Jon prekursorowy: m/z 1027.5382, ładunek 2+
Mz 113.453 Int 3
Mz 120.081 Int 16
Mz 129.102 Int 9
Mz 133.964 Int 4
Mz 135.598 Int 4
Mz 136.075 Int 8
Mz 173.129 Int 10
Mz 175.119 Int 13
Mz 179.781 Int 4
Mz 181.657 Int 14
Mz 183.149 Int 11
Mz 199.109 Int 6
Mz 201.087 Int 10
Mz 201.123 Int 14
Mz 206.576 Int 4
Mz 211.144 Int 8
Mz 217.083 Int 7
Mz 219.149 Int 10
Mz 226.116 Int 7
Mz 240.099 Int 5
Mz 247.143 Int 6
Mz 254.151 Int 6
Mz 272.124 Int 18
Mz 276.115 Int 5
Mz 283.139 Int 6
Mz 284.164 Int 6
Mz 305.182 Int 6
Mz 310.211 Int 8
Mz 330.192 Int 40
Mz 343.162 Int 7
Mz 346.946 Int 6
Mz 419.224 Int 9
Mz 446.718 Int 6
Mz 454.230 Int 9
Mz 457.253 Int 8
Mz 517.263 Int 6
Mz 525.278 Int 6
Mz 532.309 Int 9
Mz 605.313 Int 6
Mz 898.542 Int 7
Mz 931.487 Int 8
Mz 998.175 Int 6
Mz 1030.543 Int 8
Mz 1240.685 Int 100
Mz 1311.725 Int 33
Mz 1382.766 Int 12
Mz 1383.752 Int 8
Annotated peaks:
1240.685  y12
1311.725  y13
272.124  int. AEA
201.123  b2
175.119  y1
1382.766  y14
183.149  int. PI-CO
173.129  a2
201.087  int. AE
454.230  b5-H2O
211.144  int. PI
1030.543  y10
931.487  y9
310.211  int. PIV
343.162  int. AEAA
254.151  b3-H2O
Leading candidate: SLAEAAEAAPIVINC[+57.0215]AGLGAR
Assignment confidence: 0.90
Theoretical neutral mass: 2053.0626 Da; Error: -0.4 ppm; Share of listed intensity explained: 53%; Bonds covered: 7 of 20; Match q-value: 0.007; Source protein: D-amino-acid oxidase (dao, P9WP27); Species: Mycobacterium tuberculosis
Probably co-isolated: VFTDSDGNFGNPLGVINASK (2+, m/z 1026.51): b2 247.143, y3 305.182, y4 419.224, y5 532.309, y9 898.542

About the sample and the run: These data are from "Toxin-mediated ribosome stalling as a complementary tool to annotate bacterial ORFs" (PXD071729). In terms of species, the sample is from Mycobacterium tuberculosis H37Rv. Proteolysis: trypsin. MS instrument: Orbitrap Eclipse.